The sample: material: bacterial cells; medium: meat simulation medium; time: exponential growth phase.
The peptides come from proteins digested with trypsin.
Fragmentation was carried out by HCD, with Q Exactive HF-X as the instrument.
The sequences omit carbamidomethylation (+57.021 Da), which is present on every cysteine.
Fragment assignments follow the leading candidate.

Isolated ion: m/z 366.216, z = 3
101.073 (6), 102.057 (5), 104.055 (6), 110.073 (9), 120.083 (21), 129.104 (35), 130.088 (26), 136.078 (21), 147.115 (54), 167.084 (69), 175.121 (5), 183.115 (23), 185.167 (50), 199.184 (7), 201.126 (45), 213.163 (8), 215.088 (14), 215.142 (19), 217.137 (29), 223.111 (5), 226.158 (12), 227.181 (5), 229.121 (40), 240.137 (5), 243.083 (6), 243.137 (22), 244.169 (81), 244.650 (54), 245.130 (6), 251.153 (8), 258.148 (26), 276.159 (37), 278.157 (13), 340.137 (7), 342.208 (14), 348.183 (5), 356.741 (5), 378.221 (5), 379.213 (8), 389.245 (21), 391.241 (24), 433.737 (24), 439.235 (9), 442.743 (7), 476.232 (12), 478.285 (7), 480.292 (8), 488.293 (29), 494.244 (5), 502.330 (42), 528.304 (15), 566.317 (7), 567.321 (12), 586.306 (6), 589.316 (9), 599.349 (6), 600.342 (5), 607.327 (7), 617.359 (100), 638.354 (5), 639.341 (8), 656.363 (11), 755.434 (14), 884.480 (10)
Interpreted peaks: 101.073 -> immonium Q, 102.057 -> immonium E, 104.055 -> immonium M, 110.073 -> immonium H, 129.104 -> y(1)-H2O, 130.088 -> y(1)-NH3, 147.115 -> y(1), 185.167 -> a(2), 213.163 -> b(2), 278.157 -> y(2), 342.208 -> b(3), 378.221 -> y(6)²⁺, 379.213 -> int(QHL), 391.241 -> y(3), 433.737 -> y(7)-H2O²⁺, 442.743 -> y(7)²⁺, 478.285 -> int(VQHL), 494.244 -> int(EVQH), 528.304 -> y(4), 639.341 -> y(5)-NH3, 656.363 -> y(5), 755.434 -> y(6), 884.480 -> y(7)
Top hit: VIEVQHLMK
P(correct): 0.99
Mods: none
Calculated mass: 1095.6111 Da
Share of listed intensity explained: 30%
Source protein: Amino acid ABC transporter ATP-binding protein (RAK27_03910, A0AAW9JZP8)
Measured neutral mass: 1095.626 Da